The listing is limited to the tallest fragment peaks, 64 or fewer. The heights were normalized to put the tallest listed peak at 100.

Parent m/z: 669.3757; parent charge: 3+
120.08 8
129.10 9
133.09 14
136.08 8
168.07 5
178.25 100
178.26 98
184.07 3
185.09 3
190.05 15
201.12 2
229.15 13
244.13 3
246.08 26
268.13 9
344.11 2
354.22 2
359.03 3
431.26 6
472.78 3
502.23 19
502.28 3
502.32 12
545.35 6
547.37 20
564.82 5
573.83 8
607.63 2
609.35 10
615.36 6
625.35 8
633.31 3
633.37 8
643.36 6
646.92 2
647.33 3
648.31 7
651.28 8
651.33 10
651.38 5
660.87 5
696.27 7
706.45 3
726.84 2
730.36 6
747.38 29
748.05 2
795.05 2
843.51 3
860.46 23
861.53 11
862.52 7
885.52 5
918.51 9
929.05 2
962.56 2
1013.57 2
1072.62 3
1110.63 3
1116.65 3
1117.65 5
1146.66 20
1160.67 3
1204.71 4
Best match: NKNSFGVIPSTPLAIHTPL [highly likely, 90%]
Mods: none; Monoisotopic mass: 2005.0997 Da; Precursor mass error: +2.8 ppm; Bonds covered: 7 of 18; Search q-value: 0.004; Residues the ladder does not order: N1-G6, P9-S10, P12-L13, A14-T17, P18-L19
Fragment ions: b7 at 747.38; b8 at 860.46; y11 at 1146.66; y2 at 229.15; y8 at 861.53; y6-H2O at 633.37; y11^2+ at 573.83; immonium F at 120.08; b6 at 648.31; y8^2+ at 431.26; b7-NH3 at 730.36; y11-H2O^2+ at 564.82; y6 at 651.38; y9-H2O^2+ at 472.78; y8-H2O at 843.51; y9 at 962.56

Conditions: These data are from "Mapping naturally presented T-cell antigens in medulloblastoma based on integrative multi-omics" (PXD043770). Organism of origin: Homo sapiens. The peptides were measured without protease digestion. MS/MS on Orbitrap Fusion Lumos, fragmentation by HCD.